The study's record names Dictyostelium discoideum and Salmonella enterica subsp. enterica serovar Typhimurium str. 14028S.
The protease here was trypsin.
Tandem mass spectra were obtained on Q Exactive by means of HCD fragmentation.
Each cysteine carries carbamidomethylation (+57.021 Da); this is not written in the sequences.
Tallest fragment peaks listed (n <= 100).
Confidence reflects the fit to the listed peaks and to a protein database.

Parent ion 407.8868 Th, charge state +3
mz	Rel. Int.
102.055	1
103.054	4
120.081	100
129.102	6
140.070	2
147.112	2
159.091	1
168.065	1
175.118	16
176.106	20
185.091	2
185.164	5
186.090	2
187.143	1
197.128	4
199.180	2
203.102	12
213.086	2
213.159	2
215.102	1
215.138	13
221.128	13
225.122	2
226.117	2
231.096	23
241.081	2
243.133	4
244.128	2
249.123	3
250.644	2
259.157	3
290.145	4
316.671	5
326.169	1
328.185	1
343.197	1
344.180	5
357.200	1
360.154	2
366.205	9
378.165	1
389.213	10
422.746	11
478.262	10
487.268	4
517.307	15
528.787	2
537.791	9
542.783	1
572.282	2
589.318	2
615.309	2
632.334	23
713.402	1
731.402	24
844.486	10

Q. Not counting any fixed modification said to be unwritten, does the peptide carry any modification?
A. No, none.

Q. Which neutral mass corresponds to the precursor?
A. (m/z − 1.00728) × 3 = 1220.639 Da.

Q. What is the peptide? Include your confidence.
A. FTEIVDKVDR - secure

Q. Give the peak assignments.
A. [(175.118, "y1"), (290.145, "y2"), (389.213, "y3"), (517.307, "y4"), (259.157, "y4^2"), (632.334, "y5"), (316.671, "y5^2"), (731.402, "y6"), (366.205, "y6^2"), (844.486, "y7"), (422.746, "y7^2"), (487.268, "y8^2"), (537.791, "y9^2"), (249.123, "b2"), (378.165, "b3"), (250.644, "y4-17^2"), (615.309, "y5-17"), (357.200, "y6-18^2"), (478.262, "y8-18^2"), (528.787, "y9-18^2"), (360.154, "b3-18"), (221.128, "a2"), (185.164, "internal IV-28"), (203.102, "internal TE-28"), (213.086, "internal TE-18"), (213.159, "internal IV"), (215.102, "internal VD"), (215.138, "internal EI-28"), (225.122, "internal EI-18"), (231.096, "internal TE"), (243.133, "internal EI"), (244.128, "internal DK"), (326.169, "internal TEI-18"), (328.185, "internal IVD"), (343.197, "internal VDK"), (344.180, "internal TEI"), (102.055, "Imm-E"), (120.081, "Imm-F")]